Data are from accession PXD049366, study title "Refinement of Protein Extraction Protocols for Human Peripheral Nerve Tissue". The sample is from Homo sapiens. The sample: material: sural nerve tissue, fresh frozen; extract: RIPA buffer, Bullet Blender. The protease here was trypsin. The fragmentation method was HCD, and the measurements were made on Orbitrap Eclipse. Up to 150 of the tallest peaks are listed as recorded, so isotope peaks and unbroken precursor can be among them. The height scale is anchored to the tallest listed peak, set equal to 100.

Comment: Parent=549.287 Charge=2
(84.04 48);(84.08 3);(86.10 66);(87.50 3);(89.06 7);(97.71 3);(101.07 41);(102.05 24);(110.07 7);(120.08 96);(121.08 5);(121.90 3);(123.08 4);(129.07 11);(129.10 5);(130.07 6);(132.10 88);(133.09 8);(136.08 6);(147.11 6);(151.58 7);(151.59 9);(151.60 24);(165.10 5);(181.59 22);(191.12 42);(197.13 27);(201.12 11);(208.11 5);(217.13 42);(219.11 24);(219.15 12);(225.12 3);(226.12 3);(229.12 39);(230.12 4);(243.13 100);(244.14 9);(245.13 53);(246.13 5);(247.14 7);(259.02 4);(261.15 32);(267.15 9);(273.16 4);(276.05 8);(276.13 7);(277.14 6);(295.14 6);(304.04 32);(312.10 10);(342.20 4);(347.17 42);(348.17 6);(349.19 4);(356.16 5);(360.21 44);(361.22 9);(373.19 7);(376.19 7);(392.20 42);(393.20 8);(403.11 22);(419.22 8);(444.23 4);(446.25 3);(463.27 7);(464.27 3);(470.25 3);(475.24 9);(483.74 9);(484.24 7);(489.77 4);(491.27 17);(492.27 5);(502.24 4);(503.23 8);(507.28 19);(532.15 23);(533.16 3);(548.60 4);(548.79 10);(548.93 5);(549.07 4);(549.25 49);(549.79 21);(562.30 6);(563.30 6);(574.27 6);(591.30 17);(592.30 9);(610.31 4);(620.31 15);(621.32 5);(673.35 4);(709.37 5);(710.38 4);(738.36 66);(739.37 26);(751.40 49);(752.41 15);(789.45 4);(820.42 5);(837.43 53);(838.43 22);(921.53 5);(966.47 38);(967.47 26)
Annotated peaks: 132.10 [y1], 261.15 [y2], 360.21 [y3], 507.28 [y4], 751.40 [y6], 219.11 [b2], 347.17 [b3], 444.23 [b4], 591.30 [b5], 738.36 [b6], 837.43 [b7], 966.47 [b8], 243.13 [y2-H2O], 342.20 [y3-H2O], 191.12 [a2], 563.30 [a5], 201.12 [int(VE-CO)], 217.13 [int(PF-CO)], 219.15 [int(FV-CO)], 226.12 [int(QP)], 229.12 [int(VE)], 245.13 [int(PF)], 247.14 [int(FV)], 267.15 [int(FF-CO)], 276.13 [int(FQ)], 295.14 [int(FF)], 373.19 [int(FQP)], 376.19 [int(FVE)], 392.20 [int(PFF)], 491.27 [int(PFFV)], 620.31 [int(PFFVE)], 84.04 [imm E-H2O], 86.10 [imm L/I], 101.07 [imm Q], 102.05 [imm E], 120.08 [imm F], 121.08 [imm F isotope], 230.12 [int(VE) isotope], 244.14 [y2-H2O isotope], 246.13 [int(PF) isotope], 348.17 [b3 isotope], 361.22 [y3 isotope], 393.20 [int(PFF) isotope], 492.27 [int(PFFV) isotope], 592.30 [b5 isotope], 621.32 [int(PFFVE) isotope], 739.37 [b6 isotope], 752.41 [y6 isotope], 838.43 [b7 isotope], 967.47 [b8 isotope]
Potential peptides:
1. AFQPFFVEL (prob. 99%)
Formula: C56H76N10O13 | Calculated mass: 1096.5593 Da | Explained intensity: 73% | Residues whose order the peaks leave open: A1-F2